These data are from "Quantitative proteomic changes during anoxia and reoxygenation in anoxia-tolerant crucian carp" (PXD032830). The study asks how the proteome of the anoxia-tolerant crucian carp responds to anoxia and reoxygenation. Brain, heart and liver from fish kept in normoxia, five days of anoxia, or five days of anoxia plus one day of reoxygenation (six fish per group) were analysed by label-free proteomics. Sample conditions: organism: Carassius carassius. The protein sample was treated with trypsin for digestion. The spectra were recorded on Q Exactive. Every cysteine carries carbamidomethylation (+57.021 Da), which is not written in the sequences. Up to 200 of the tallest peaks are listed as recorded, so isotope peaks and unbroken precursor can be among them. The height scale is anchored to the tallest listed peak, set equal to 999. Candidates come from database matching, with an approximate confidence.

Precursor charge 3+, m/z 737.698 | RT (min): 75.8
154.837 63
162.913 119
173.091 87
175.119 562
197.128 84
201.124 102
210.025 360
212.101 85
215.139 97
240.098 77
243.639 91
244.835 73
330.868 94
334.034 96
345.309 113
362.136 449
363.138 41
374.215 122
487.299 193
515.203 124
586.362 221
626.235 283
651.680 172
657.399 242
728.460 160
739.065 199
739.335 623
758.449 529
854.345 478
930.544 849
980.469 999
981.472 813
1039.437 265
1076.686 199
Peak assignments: 173.091 internal TA, 175.119 y1, 197.128 internal IT-H2O, 215.139 internal IT, 374.215 y3, 487.299 y4, 586.362 y5, 626.235 b6, 657.399 y6, 758.449 y7, 854.345 b8, 930.544 y9, 1039.437 b10
Peptide: HMDGGQIDGQEITATAVLAQR
Conf.: very strong
PTMs: none
Molecular formula: C91H151N29O33S
Calculated monoisotopic mass: 2210.0750 Da
Explained intensity: 44%
Backbone bonds with an ion: 10 of 20
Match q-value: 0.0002